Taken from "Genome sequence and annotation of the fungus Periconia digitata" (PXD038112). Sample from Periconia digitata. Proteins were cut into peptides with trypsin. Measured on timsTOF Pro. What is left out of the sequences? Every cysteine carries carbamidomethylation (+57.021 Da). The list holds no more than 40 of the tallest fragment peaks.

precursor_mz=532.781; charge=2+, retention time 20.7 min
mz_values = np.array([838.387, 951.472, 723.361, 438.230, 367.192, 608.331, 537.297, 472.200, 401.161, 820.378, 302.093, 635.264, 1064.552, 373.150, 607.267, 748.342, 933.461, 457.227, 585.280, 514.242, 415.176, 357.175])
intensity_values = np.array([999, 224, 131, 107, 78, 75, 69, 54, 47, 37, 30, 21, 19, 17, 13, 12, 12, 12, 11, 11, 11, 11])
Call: LIDDAVAYGK (confidence 99%)
Modifications: none
Theoretical neutral mass: 1063.5550 Da
Matched intensity: 93%
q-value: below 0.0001
Protein: Transaldolase (PDIGIT_LOCUS14027, A0A9W4UTG1)
Protein positions: 52-61
Neutral mass: 1063.547 Da
Order not fixed by the main ion series: Y8-K10
Peak labels: 367.19 [y3+]; 438.23 [y4+]; 537.30 [y5+]; 608.33 [y6+]; 723.36 [y7+]; 838.39 [y8+]; 951.47 [y9+]; 457.23 [b4+]; 820.38 [y8-H2O+]; 933.46 [y9-H2O+]; 1064.55 [precursor+]; 302.09 [internal-DDA]; 357.18 [internal-DAVA]; 401.16 [internal-DDAV]; 415.18 [internal-IDDA]